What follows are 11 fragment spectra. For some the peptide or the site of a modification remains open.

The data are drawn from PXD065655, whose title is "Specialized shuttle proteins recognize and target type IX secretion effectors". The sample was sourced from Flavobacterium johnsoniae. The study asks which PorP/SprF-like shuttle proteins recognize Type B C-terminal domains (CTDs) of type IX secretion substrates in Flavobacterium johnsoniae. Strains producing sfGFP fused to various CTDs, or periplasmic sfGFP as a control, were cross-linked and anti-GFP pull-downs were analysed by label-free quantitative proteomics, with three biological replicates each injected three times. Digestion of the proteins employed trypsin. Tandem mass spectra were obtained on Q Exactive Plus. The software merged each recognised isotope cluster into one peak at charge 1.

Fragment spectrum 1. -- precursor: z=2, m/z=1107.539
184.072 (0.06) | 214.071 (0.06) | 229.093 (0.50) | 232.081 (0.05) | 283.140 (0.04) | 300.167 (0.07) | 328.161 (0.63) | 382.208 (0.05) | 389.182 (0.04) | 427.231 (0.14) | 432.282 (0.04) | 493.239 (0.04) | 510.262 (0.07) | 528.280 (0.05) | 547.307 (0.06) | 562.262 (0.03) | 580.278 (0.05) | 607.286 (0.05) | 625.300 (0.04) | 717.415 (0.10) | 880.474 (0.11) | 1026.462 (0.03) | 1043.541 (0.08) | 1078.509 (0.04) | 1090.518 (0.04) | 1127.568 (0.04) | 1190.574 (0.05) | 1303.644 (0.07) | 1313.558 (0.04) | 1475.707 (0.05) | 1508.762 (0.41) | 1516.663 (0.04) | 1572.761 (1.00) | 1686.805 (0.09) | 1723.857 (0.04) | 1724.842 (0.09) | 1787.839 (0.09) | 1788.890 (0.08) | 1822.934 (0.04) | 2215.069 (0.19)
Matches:
1. [Carbamidomethyl]-GNVVTNPGDLM[Oxidation]YYGIDATIK (confidence 70%)
2. anything else (confidence 30%)
Assignments:
184.072 (0.06) [none] | 214.071 (0.06) [none] | 229.093 (0.50) [b2] | 232.081 (0.05) [none] | 283.140 (0.04) [none] | 300.167 (0.07) [a3] | 328.161 (0.63) [b3] | 382.208 (0.05) [none] | 389.182 (0.04) [none] | 427.231 (0.14) [b4] | 432.282 (0.04) [y4] | 493.239 (0.04) [none] | 510.262 (0.07) [b5-H2O] | 528.280 (0.05) [b5] | 547.307 (0.06) [y5] | 562.262 (0.03) [none] | 580.278 (0.05) [none] | 607.286 (0.05) [none] | 625.300 (0.04) [b6-NH3] | 717.415 (0.10) [y7] | 880.474 (0.11) [y8] | 1026.462 (0.03) [none] | 1043.541 (0.08) [y9] | 1078.509 (0.04) [none] | 1090.518 (0.04) [none] | 1127.568 (0.04) [none] | 1190.574 (0.05) [y10] | 1303.644 (0.07) [none] | 1313.558 (0.04) [none] | 1475.707 (0.05) [y13] | 1508.762 (0.41) [y14-CH4SO] | 1516.663 (0.04) [none] | 1572.761 (1.00) [y14] | 1686.805 (0.09) [y15] | 1723.857 (0.04) [y16-CH4SO] | 1724.842 (0.09) [none] | 1787.839 (0.09) [y16] | 1788.890 (0.08) [none] | 1822.934 (0.04) [none] | 2215.069 (0.19) [none]

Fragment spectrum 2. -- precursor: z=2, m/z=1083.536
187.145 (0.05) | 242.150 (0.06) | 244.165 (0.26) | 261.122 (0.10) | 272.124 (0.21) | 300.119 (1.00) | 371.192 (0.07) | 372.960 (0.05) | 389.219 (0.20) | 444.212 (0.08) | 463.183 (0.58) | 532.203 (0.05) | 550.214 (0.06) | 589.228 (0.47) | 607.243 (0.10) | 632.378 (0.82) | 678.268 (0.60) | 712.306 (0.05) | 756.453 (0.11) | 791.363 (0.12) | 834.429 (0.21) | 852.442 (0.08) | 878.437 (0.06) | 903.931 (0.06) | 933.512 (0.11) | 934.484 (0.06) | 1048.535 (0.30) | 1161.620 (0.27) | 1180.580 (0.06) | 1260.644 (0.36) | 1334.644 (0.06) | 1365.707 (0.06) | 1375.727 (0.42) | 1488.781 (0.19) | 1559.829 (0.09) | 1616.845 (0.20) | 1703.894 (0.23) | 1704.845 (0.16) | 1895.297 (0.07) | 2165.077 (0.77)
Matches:
1. [Formyl]-GDVYSGAIDVIDVSDPYKPK (confidence 85%)
2. anything else (confidence 15%)
Modifications: formylation on the N-terminus
Bond coverage: 12 of 19
Assignments:
187.145 (0.05) [none] | 242.150 (0.06) [int(GAI)] | 244.165 (0.26) [y2] | 261.122 (0.10) [int(PY)] | 272.124 (0.21) [a3] | 300.119 (1.00) [b3] | 371.192 (0.07) [none] | 372.960 (0.05) [none] | 389.219 (0.20) [int(PYK)] | 444.212 (0.08) [none] | 463.183 (0.58) [b4] | 532.203 (0.05) [b5-H2O] | 550.214 (0.06) [b5] | 589.228 (0.47) [b6-H2O] | 607.243 (0.10) [b6] | 632.378 (0.82) [y5] | 678.268 (0.60) [b7] | 712.306 (0.05) [none] | 756.453 (0.11) [none] | 791.363 (0.12) [b8] | 834.429 (0.21) [y7] | 852.442 (0.08) [y16++] | 878.437 (0.06) [none] | 903.931 (0.06) [none] | 933.512 (0.11) [y8] | 934.484 (0.06) [none] | 1048.535 (0.30) [y9] | 1161.620 (0.27) [y10] | 1180.580 (0.06) [none] | 1260.644 (0.36) [none] | 1334.644 (0.06) [none] | 1365.707 (0.06) [none] | 1375.727 (0.42) [y12] | 1488.781 (0.19) [y13] | 1559.829 (0.09) [y14] | 1616.845 (0.20) [y15] | 1703.894 (0.23) [y16] | 1704.845 (0.16) [none] | 1895.297 (0.07) [none] | 2165.077 (0.77) [none]

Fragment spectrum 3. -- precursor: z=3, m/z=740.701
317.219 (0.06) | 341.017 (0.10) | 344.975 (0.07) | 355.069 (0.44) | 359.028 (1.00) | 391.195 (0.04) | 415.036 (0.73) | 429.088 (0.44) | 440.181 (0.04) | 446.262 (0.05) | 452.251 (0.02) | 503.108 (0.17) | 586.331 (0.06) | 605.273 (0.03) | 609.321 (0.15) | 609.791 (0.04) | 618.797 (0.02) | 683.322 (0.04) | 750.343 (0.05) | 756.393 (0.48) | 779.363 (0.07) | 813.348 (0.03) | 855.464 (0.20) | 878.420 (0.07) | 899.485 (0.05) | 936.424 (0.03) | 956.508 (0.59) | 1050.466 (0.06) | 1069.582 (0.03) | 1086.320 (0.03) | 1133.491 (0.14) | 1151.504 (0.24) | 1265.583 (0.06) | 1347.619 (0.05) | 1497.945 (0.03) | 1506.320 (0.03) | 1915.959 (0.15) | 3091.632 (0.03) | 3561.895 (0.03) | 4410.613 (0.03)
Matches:
1. KDFPDFGAGDTITVFYE[Carbamidomethyl]IK (confidence 35%)
2. KDFPDFGAGDTITVFYEIK[Carbamidomethyl] (confidence 25%)
3. anything else (confidence 40%)
Too few site-determining ions to place the modification firmly.
Assignments for the first candidate:
317.219 (0.06) [none] | 341.017 (0.10) [none] | 344.975 (0.07) [none] | 355.069 (0.44) [none] | 359.028 (1.00) [none] | 391.195 (0.04) [b3] | 415.036 (0.73) [none] | 429.088 (0.44) [none] | 440.181 (0.04) [none] | 446.262 (0.05) [y3] | 452.251 (0.02) [none] | 503.108 (0.17) [none] | 586.331 (0.06) [none] | 605.273 (0.03) [none] | 609.321 (0.15) [y4] | 609.791 (0.04) [none] | 618.797 (0.02) [none] | 683.322 (0.04) [b13++] | 750.343 (0.05) [b6] | 756.393 (0.48) [y5] | 779.363 (0.07) [none] | 813.348 (0.03) [none] | 855.464 (0.20) [y6] | 878.420 (0.07) [b8] | 899.485 (0.05) [none] | 936.424 (0.03) [none] | 956.508 (0.59) [y7] | 1050.466 (0.06) [b10] | 1069.582 (0.03) [y8] | 1086.320 (0.03) [none] | 1133.491 (0.14) [b11-H2O] | 1151.504 (0.24) [b11] | 1265.583 (0.06) [none] | 1347.619 (0.05) [b13-H2O] | 1497.945 (0.03) [none] | 1506.320 (0.03) [none] | 1915.959 (0.15) [none] | 3091.632 (0.03) [none] | 3561.895 (0.03) [none] | 4410.613 (0.03) [none]

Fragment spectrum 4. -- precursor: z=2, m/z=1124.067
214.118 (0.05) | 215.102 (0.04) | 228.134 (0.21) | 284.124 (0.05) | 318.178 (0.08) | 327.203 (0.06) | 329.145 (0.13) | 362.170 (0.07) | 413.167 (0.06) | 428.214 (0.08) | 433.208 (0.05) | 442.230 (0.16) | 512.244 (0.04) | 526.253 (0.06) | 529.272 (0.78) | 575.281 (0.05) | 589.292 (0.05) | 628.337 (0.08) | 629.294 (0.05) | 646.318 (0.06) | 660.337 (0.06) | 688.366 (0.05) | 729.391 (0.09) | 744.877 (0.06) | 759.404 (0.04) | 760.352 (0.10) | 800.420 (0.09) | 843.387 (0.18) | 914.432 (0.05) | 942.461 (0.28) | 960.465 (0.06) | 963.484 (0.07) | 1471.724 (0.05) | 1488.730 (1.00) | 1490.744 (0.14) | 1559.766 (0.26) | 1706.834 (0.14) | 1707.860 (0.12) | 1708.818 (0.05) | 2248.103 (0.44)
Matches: no peptide assigned

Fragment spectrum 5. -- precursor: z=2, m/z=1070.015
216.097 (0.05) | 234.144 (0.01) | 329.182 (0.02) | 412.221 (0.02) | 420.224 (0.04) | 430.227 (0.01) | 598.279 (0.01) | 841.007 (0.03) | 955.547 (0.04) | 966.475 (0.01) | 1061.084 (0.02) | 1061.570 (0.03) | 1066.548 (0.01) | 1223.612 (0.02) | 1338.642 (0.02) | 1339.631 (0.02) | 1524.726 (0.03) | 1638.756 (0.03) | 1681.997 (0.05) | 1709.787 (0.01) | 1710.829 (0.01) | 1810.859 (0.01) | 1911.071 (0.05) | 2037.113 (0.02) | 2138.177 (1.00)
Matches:
1. TNLTANWDGTVD[Carbamidomethyl]NFIWSK (confidence 70%)
2. anything else (confidence 30%)
Assignments:
216.097 (0.05) [b2] | 234.144 (0.01) [y2] | 329.182 (0.02) [b3] | 412.221 (0.02) [b4-H2O] | 420.224 (0.04) [y3] | 430.227 (0.01) [b4] | 598.279 (0.01) [b6-NH3] | 841.007 (0.03) [none] | 955.547 (0.04) [none] | 966.475 (0.01) [y7] | 1061.084 (0.02) [none] | 1061.570 (0.03) [none] | 1066.548 (0.01) [none] | 1223.612 (0.02) [y10] | 1338.642 (0.02) [y11] | 1339.631 (0.02) [none] | 1524.726 (0.03) [y12] | 1638.756 (0.03) [y13] | 1681.997 (0.05) [none] | 1709.787 (0.01) [y14] | 1710.829 (0.01) [none] | 1810.859 (0.01) [y15] | 1911.071 (0.05) [none] | 2037.113 (0.02) [none] | 2138.177 (1.00) [none]

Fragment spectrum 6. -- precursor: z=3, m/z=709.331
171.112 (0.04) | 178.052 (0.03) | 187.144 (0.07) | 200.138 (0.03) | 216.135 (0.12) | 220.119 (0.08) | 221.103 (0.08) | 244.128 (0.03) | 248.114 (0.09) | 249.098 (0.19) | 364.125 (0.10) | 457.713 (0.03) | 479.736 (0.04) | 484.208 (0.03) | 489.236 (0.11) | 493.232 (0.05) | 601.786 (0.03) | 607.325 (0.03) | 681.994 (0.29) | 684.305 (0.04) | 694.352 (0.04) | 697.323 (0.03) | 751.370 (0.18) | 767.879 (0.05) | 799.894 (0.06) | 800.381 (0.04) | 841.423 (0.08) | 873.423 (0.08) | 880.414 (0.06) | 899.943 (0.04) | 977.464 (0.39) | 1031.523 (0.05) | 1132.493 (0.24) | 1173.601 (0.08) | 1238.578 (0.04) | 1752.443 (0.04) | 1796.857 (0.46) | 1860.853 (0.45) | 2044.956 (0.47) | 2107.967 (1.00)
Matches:
1. QHDFFKSAM[Carbamidomethyl]PEGYVQER (confidence 20%)
2. QHDFFK[Carbamidomethyl]SAMPEGYVQER (confidence 15%)
3. anything else (confidence 65%)
Too few site-determining ions to place the modification firmly.
Assignments for the first candidate:
171.112 (0.04) [none] | 178.052 (0.03) [none] | 187.144 (0.07) [none] | 200.138 (0.03) [none] | 216.135 (0.12) [none] | 220.119 (0.08) [none] | 221.103 (0.08) [none] | 244.128 (0.03) [none] | 248.114 (0.09) [b2-H2O] | 249.098 (0.19) [b2-NH3] | 364.125 (0.10) [b3-NH3] | 457.713 (0.03) [none] | 479.736 (0.04) [none] | 484.208 (0.03) [none] | 489.236 (0.11) [y8++] | 493.232 (0.05) [none] | 601.786 (0.03) [none] | 607.325 (0.03) [none] | 681.994 (0.29) [none] | 684.305 (0.04) [none] | 694.352 (0.04) [y5] | 697.323 (0.03) [none] | 751.370 (0.18) [y6] | 767.879 (0.05) [none] | 799.894 (0.06) [y13++] | 800.381 (0.04) [none] | 841.423 (0.08) [none] | 873.423 (0.08) [y14++] | 880.414 (0.06) [y7] | 899.943 (0.04) [none] | 977.464 (0.39) [y8] | 1031.523 (0.05) [none] | 1132.493 (0.24) [b9-NH3] | 1173.601 (0.08) [none] | 1238.578 (0.04) [none] | 1752.443 (0.04) [none] | 1796.857 (0.46) [none] | 1860.853 (0.45) [y15] | 2044.956 (0.47) [none] | 2107.967 (1.00) [none]

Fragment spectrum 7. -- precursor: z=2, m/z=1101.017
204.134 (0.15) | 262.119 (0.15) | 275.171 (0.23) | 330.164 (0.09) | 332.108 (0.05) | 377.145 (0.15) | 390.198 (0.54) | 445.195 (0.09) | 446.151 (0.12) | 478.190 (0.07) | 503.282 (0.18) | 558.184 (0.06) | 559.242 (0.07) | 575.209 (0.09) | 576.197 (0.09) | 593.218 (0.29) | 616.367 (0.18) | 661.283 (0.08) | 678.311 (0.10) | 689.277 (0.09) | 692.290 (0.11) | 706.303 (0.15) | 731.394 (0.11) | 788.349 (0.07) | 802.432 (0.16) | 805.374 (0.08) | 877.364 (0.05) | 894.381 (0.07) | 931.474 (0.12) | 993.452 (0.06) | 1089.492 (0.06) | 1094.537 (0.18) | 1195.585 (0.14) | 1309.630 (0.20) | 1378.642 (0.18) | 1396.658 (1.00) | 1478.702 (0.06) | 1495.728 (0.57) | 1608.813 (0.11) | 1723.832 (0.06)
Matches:
1. FNDTDIVSNTYEADLIN[Deamidated]AGK (confidence 99%)
Modifications: deamidation on N17
Bond coverage: 17 of 19
Assignments:
204.134 (0.15) [y2] | 262.119 (0.15) [b2] | 275.171 (0.23) [y3] | 330.164 (0.09) [int(TDI)] | 332.108 (0.05) [int(DTD)] | 377.145 (0.15) [b3] | 390.198 (0.54) [y4] | 445.195 (0.09) [int(DTDI)] | 446.151 (0.12) [int(NDTD)] | 478.190 (0.07) [b4] | 503.282 (0.18) [y5] | 558.184 (0.06) [none] | 559.242 (0.07) [none] | 575.209 (0.09) [b5-H2O] | 576.197 (0.09) [b5-NH3] | 593.218 (0.29) [b5] | 616.367 (0.18) [y6] | 661.283 (0.08) [none] | 678.311 (0.10) [a6] | 689.277 (0.09) [b6-NH3] | 692.290 (0.11) [none] | 706.303 (0.15) [b6] | 731.394 (0.11) [y7] | 788.349 (0.07) [b7-NH3] | 802.432 (0.16) [y8] | 805.374 (0.08) [b7] | 877.364 (0.05) [none] | 894.381 (0.07) [none] | 931.474 (0.12) [y9] | 993.452 (0.06) [none] | 1089.492 (0.06) [b10-H2O] | 1094.537 (0.18) [y10] | 1195.585 (0.14) [y11] | 1309.630 (0.20) [y12] | 1378.642 (0.18) [y13-H2O] | 1396.658 (1.00) [y13] | 1478.702 (0.06) [y14-NH3] | 1495.728 (0.57) [y14] | 1608.813 (0.11) [y15] | 1723.832 (0.06) [y16]

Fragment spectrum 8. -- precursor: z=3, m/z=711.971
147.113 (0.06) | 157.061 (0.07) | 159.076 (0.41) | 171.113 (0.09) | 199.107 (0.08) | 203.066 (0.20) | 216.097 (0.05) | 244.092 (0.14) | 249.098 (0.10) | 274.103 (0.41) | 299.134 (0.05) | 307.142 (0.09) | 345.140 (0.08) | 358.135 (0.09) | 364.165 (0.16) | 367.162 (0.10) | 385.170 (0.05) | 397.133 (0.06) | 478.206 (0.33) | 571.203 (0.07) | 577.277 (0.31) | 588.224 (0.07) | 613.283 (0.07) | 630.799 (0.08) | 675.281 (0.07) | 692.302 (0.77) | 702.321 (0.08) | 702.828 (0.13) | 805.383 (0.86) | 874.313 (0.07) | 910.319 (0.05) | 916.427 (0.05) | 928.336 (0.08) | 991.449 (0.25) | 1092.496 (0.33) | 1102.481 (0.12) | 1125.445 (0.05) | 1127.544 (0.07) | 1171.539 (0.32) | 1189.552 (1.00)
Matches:
1. SDAANENGDAPTE[Carbamidomethyl]IDVNGC[Carbamidomethyl]K (confidence 90%)
Modifications: carbamidomethylation on E13 and carbamidomethylation on C19
Bond coverage: 15 of 19
Assignments:
147.113 (0.06) [y1] | 157.061 (0.07) [none] | 159.076 (0.41) [none] | 171.113 (0.09) [int(PT-CO)] | 199.107 (0.08) [int(PT)] | 203.066 (0.20) [b2] | 216.097 (0.05) [int(NE-CO)] | 244.092 (0.14) [int(NE)] | 249.098 (0.10) [none] | 274.103 (0.41) [b3] | 299.134 (0.05) [none] | 307.142 (0.09) [y2] | 345.140 (0.08) [b4] | 358.135 (0.09) [int(NEN)] | 364.165 (0.16) [y3] | 367.162 (0.10) [int(PTE[Carbamidomethyl]-H2O)] | 385.170 (0.05) [int(PTE[Carbamidomethyl])] | 397.133 (0.06) [none] | 478.206 (0.33) [y4] | 571.203 (0.07) [b6-NH3] | 577.277 (0.31) [y5] | 588.224 (0.07) [b6] | 613.283 (0.07) [int(PTE[Carbamidomethyl]ID)] | 630.799 (0.08) [y11++] | 675.281 (0.07) [y6-NH3] | 692.302 (0.77) [y6] | 702.321 (0.08) [none] | 702.828 (0.13) [none] | 805.383 (0.86) [y7] | 874.313 (0.07) [b9] | 910.319 (0.05) [none] | 916.427 (0.05) [none] | 928.336 (0.08) [none] | 991.449 (0.25) [y8] | 1092.496 (0.33) [y9] | 1102.481 (0.12) [none] | 1125.445 (0.05) [b12-H2O] | 1127.544 (0.07) [none] | 1171.539 (0.32) [y10-H2O] | 1189.552 (1.00) [y10]

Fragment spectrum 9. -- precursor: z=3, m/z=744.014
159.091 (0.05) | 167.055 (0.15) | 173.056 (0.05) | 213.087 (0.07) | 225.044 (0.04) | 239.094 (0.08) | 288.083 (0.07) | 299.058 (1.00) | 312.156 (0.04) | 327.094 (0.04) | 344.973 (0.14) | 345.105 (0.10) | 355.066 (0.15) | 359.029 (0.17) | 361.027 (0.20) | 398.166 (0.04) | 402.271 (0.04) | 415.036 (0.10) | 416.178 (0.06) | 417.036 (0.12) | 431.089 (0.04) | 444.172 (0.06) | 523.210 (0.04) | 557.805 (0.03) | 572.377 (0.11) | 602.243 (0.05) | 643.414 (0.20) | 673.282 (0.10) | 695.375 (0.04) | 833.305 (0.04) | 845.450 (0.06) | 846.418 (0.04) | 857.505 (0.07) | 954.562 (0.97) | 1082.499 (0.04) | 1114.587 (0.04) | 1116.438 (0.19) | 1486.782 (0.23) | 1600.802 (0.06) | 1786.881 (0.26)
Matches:
1. DGDGVADKD[Carbamidomethyl]DAC[Carbamidomethyl]PDVAGLAALK (confidence 30%)
2. DGDGVADKDD[Carbamidomethyl]AC[Carbamidomethyl]PDVAGLAALK (confidence 30%)
3. DGDGVADK[Carbamidomethyl]DDAC[Carbamidomethyl]PDVAGLAALK (confidence 10%)
4. DGDGVAD[Carbamidomethyl]KDDAC[Carbamidomethyl]PDVAGLAALK (confidence 10%)
5. anything else (confidence 20%)
Too few site-determining ions to place the modification firmly.
Assignments for the first candidate:
159.091 (0.05) [none] | 167.055 (0.15) [none] | 173.056 (0.05) [b2] | 213.087 (0.07) [int(PD)] | 225.044 (0.04) [none] | 239.094 (0.08) [none] | 288.083 (0.07) [b3] | 299.058 (1.00) [none] | 312.156 (0.04) [int(PDV)] | 327.094 (0.04) [b4-H2O] | 344.973 (0.14) [none] | 345.105 (0.10) [b4] | 355.066 (0.15) [none] | 359.029 (0.17) [none] | 361.027 (0.20) [none] | 398.166 (0.04) [none] | 402.271 (0.04) [y4] | 415.036 (0.10) [none] | 416.178 (0.06) [a5] | 417.036 (0.12) [none] | 431.089 (0.04) [none] | 444.172 (0.06) [b5] | 523.210 (0.04) [b10++] | 557.805 (0.03) [y11++] | 572.377 (0.11) [y6] | 602.243 (0.05) [none] | 643.414 (0.20) [y7] | 673.282 (0.10) [none] | 695.375 (0.04) [none] | 833.305 (0.04) [none] | 845.450 (0.06) [none] | 846.418 (0.04) [none] | 857.505 (0.07) [y9] | 954.562 (0.97) [y10] | 1082.499 (0.04) [none] | 1114.587 (0.04) [y11] | 1116.438 (0.19) [b11] | 1486.782 (0.23) [none] | 1600.802 (0.06) [y15] | 1786.881 (0.26) [y17]

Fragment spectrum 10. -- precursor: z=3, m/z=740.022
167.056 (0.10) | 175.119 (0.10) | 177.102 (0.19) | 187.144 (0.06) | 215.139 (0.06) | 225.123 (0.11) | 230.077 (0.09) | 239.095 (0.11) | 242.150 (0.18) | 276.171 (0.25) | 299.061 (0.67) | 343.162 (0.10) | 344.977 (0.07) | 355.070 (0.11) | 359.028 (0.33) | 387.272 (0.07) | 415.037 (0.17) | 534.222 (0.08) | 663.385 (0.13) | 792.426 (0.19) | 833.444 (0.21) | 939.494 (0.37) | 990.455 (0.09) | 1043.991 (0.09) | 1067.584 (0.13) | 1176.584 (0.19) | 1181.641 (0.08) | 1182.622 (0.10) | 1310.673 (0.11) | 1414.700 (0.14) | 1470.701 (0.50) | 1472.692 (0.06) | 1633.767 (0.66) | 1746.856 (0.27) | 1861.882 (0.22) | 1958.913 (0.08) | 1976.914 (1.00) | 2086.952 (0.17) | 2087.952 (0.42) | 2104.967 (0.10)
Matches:
1. IQN[Deamidated]DIYC[Carbamidomethyl]ENKFEFELVR (confidence 85%)
2. anything else (confidence 15%)
Modifications: deamidation on N3 and carbamidomethylation on C7
Bond coverage: 14 of 16
Assignments:
167.056 (0.10) [none] | 175.119 (0.10) [y1] | 177.102 (0.19) [none] | 187.144 (0.06) [none] | 215.139 (0.06) [none] | 225.123 (0.11) [b2-NH3] | 230.077 (0.09) [none] | 239.095 (0.11) [none] | 242.150 (0.18) [b2] | 276.171 (0.25) [int(KF)] | 299.061 (0.67) [none] | 343.162 (0.10) [none] | 344.977 (0.07) [none] | 355.070 (0.11) [none] | 359.028 (0.33) [none] | 387.272 (0.07) [y3] | 415.037 (0.17) [none] | 534.222 (0.08) [none] | 663.385 (0.13) [y5] | 792.426 (0.19) [y6] | 833.444 (0.21) [none] | 939.494 (0.37) [y7] | 990.455 (0.09) [none] | 1043.991 (0.09) [none] | 1067.584 (0.13) [y8] | 1176.584 (0.19) [none] | 1181.641 (0.08) [y9] | 1182.622 (0.10) [none] | 1310.673 (0.11) [y10] | 1414.700 (0.14) [none] | 1470.701 (0.50) [y11] | 1472.692 (0.06) [none] | 1633.767 (0.66) [y12] | 1746.856 (0.27) [y13] | 1861.882 (0.22) [y14] | 1958.913 (0.08) [y15-H2O] | 1976.914 (1.00) [y15] | 2086.952 (0.17) [y16-H2O] | 2087.952 (0.42) [y16-NH3] | 2104.967 (0.10) [y16]

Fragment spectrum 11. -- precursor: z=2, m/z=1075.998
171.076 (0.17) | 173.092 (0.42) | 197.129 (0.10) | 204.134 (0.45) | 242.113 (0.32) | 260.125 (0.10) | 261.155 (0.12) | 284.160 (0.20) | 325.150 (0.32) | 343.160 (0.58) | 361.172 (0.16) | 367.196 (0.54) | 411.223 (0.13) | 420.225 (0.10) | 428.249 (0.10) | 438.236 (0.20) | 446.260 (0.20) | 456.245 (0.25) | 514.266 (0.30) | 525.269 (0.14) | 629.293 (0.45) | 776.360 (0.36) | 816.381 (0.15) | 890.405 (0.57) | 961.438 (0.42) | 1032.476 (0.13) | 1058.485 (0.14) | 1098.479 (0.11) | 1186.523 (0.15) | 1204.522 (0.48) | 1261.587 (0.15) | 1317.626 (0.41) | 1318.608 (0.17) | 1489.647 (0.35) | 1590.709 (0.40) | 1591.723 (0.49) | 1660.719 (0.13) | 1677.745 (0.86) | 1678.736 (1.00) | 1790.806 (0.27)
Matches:
1. TASTLSTD[Carbamidomethyl]IENANFDFYGK (confidence 90%)
Modifications: carbamidomethylation on D8
Bond coverage: 15 of 18
Assignments:
171.076 (0.17) [none] | 173.092 (0.42) [b2] | 197.129 (0.10) [none] | 204.134 (0.45) [y2] | 242.113 (0.32) [b3-H2O] | 260.125 (0.10) [b3] | 261.155 (0.12) [none] | 284.160 (0.20) [none] | 325.150 (0.32) [none] | 343.160 (0.58) [b4-H2O] | 361.172 (0.16) [b4] | 367.196 (0.54) [y3] | 411.223 (0.13) [none] | 420.225 (0.10) [none] | 428.249 (0.10) [none] | 438.236 (0.20) [none] | 446.260 (0.20) [none] | 456.245 (0.25) [b5-H2O] | 514.266 (0.30) [y4] | 525.269 (0.14) [none] | 629.293 (0.45) [y5] | 776.360 (0.36) [y6] | 816.381 (0.15) [b8-H2O] | 890.405 (0.57) [y7] | 961.438 (0.42) [y8] | 1032.476 (0.13) [none] | 1058.485 (0.14) [b10-H2O] | 1098.479 (0.11) [none] | 1186.523 (0.15) [y10-H2O] | 1204.522 (0.48) [y10] | 1261.587 (0.15) [b12] | 1317.626 (0.41) [y11] | 1318.608 (0.17) [none] | 1489.647 (0.35) [y12] | 1590.709 (0.40) [y13] | 1591.723 (0.49) [y13 M+1] | 1660.719 (0.13) [y14-NH3] | 1677.745 (0.86) [y14] | 1678.736 (1.00) [y14 M+1] | 1790.806 (0.27) [y15]